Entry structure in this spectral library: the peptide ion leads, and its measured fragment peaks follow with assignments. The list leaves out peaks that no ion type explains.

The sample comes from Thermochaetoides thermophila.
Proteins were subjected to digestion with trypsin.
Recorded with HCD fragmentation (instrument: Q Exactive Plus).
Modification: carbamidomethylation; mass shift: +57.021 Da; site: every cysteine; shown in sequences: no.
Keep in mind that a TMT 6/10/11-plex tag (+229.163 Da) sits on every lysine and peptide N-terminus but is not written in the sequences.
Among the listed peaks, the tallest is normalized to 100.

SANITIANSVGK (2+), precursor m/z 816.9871
```
1) 230.170: 69 = intact tag
2) 289.207: 6 = a1
3) 317.201: 21 = b1
4) 360.244: 8 = a2
5) 376.275: 25 = y1
6) 388.238: 24 = b2
7) 433.296: 53 = y2
8) 474.286: 6 = a3
9) 502.281: 61 = b3
10) 532.365: 18 = y3
11) 587.370: 28 = a4
12) 615.366: 51 = b4
13) 619.397: 28 = y4
14) 698.402: 12 = b5-H2O
15) 699.391: 5 = b5-NH3
16) 716.413: 71 = b5
17) 733.439: 40 = y5
18) 801.505: 8 = a6
19) 804.477: 86 = y6
20) 807.981: 43 = prec-H2O(2+)
21) 808.476: 100 = prec-NH3(2+)
22) 811.491: 14 = b6-H2O
23) 829.497: 46 = b6
24) 900.533: 36 = b7
25) 917.561: 39 = y7
26) 1014.577: 24 = b8
27) 1018.608: 76 = y8
28) 1083.597: 5 = b9-H2O
29) 1101.608: 19 = b9
30) 1131.691: 19 = y9
31) 1182.668: 10 = b10-H2O
32) 1183.651: 5 = b10-NH3
33) 1200.676: 13 = b10
34) 1228.713: 5 = y10-NH3
35) 1245.732: 18 = y10
36) 1257.692: 9 = b11
37) 1316.772: 14 = y11
```
How sure: 0.99

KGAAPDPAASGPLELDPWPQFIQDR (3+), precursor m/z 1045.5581
```
1) 169.096: 3 = internal-AP
2) 175.119: 10 = y1
3) 230.170: 10 = intact tag
4) 256.144: 5 = internal-PW-CO
5) 284.139: 5 = internal-PW
6) 340.186: 7 = internal-PLE
7) 393.764: 9 = b4(2+)
8) 418.204: 5 = y3
9) 499.804: 87 = b6(2+)
10) 531.287: 4 = y4
11) 548.331: 5 = b7(2+)
12) 568.298: 5 = internal-PLELD
13) 583.849: 27 = b8(2+)
14) 587.426: 7 = b1
15) 619.368: 19 = b9(2+)
16) 653.878: 4 = b10-H2O(2+)
17) 662.884: 15 = b10(2+)
18) 678.354: 7 = y5
19) 682.389: 12 = b11-H2O(2+)
20) 691.394: 23 = b11(2+)
21) 715.485: 9 = b3
22) 739.922: 5 = b12(2+)
23) 758.530: 4 = a4
24) 786.523: 24 = b4
25) 796.463: 12 = b13(2+)
26) 806.418: 3 = y6
27) 860.985: 18 = b14(2+)
28) 903.467: 49 = y7
29) 917.523: 4 = b15(2+)
30) 966.035: 4 = b16-H2O(2+)
31) 975.041: 14 = b16(2+)
32) 998.602: 52 = b6
33) 1089.544: 5 = y8
34) 1166.693: 9 = b8
35) 1186.598: 100 = y9
36) 1209.735: 4 = a9
37) 1237.726: 12 = b9
38) 1301.629: 14 = y10
39) 1324.759: 6 = b10
40) 1381.781: 11 = b11
41) 1414.706: 9 = y11
42) 1543.751: 5 = y12
```
How sure: 0.99